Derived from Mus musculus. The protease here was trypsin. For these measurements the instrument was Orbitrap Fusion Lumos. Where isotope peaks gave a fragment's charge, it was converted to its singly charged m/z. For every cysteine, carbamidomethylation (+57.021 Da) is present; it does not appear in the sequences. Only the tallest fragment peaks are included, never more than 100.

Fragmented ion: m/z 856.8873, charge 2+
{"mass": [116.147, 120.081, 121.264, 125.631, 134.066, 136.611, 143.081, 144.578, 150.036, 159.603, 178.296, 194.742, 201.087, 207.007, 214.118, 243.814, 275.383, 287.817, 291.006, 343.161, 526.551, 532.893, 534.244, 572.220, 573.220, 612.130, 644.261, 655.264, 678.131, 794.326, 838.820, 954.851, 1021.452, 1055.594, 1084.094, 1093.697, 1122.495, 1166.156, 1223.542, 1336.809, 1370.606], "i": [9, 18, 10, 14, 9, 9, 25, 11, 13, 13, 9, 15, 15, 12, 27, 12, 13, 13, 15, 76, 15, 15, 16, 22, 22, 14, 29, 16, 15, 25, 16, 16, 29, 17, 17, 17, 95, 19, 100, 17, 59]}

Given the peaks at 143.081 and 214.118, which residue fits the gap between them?
Difference 71.037, in line with alanine (A) (residue mass 71.037).

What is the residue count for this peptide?
Its length is 14 residues.

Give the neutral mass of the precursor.
Applying (m/z − 1.00728) × 2 yields 1711.760 Da.

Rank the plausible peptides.
#1 [Carbamyl]-VAEFTTNLMEEEEK (prob. 0.85)
#2 something unlisted (prob. 0.15)

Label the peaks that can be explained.
y4	534.244
y6	794.326
y8	1021.452
y9	1122.495
y10	1223.542
y11	1370.606
b1	143.081
b2	214.118
b3	343.161
int. AE	201.087
F immonium	120.081

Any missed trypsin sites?
No, none.

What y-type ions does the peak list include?
y4, y6, y8, y9, y10 and y11.

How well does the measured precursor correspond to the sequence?
The mass error is -0.6 ppm, as the calculated m/z is 856.8878.